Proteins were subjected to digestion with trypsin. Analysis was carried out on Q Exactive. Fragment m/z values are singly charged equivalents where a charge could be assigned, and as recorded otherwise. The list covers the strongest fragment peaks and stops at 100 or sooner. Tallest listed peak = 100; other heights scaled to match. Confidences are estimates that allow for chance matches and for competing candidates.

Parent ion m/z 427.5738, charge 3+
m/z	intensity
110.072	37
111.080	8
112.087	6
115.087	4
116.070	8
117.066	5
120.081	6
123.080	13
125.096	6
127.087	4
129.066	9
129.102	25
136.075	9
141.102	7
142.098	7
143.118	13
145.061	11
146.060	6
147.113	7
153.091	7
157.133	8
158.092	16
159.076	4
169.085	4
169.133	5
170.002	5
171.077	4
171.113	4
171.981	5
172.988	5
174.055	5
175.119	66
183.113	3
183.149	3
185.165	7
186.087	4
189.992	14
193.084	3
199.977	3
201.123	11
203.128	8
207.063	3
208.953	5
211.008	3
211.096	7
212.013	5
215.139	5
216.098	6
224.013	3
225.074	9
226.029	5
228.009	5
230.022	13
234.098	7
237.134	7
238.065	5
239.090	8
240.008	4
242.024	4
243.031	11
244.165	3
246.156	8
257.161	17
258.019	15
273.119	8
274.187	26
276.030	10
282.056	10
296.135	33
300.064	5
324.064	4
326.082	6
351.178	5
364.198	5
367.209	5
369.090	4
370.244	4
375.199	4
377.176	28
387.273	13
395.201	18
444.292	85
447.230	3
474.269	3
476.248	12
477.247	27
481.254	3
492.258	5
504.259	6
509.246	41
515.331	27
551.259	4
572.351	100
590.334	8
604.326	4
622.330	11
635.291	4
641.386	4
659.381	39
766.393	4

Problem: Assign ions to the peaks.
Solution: y6 (572.35), y4 (444.29), y1 (175.12), b5 (509.25), y7 (659.38), imm H (110.07), b3 (296.14), y5 (515.33), y2 (274.19), b4 (395.20), y2-17 (257.16), y1-17 (158.09), internal-GI-28 (143.12), y3 (387.27), internal-IS (201.12), internal-SG (145.06), b6 (622.33), internal-GA (129.07), internal-SGAG (273.12), internal-HV (237.13), internal-SGA (216.10), imm R-17 (112.09), internal-HVN (351.18), internal-SG-28 (117.07), a4 (367.21), internal-GI (171.11), b2 (159.08), internal-GAG (186.09), y3-17 (370.24), internal-IS-18 (183.11), a5 (481.25)

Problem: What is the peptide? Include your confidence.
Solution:
1. GTHVNISGAGIVR: near certain, 99%